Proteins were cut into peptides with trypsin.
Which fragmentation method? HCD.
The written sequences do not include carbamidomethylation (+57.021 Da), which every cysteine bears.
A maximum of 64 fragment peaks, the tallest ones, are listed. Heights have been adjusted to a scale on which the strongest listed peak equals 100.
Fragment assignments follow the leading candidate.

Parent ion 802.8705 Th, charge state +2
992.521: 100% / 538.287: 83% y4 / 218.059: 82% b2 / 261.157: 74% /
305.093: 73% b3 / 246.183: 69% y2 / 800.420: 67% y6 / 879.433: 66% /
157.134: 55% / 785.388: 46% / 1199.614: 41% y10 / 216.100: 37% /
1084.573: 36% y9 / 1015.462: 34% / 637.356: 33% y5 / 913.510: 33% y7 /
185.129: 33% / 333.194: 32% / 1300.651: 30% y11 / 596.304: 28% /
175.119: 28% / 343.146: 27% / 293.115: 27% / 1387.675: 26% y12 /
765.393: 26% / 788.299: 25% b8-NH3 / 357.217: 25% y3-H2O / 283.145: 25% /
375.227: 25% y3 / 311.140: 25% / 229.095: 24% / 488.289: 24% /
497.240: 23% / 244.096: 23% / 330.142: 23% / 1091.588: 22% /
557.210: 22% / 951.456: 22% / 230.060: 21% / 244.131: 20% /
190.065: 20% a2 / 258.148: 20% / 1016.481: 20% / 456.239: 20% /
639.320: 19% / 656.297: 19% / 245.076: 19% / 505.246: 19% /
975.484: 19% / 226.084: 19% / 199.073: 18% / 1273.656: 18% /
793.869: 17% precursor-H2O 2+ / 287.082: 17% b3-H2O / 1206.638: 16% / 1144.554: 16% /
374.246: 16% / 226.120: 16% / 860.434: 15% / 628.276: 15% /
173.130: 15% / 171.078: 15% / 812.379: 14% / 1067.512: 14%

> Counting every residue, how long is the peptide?
14 amino acid residues.

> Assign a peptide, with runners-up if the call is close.
CGSTDGNIYVYEVK
Certainty: confident
Close rivals: none

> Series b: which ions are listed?
b2 and b3.

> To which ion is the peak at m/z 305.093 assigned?
Identity of m/z 305.093: b3 - the first 3 residues (CGS), charge 1+.

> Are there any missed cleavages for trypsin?
None present.

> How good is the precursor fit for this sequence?
The calculated m/z is 802.8667, so the error is +4.7 ppm.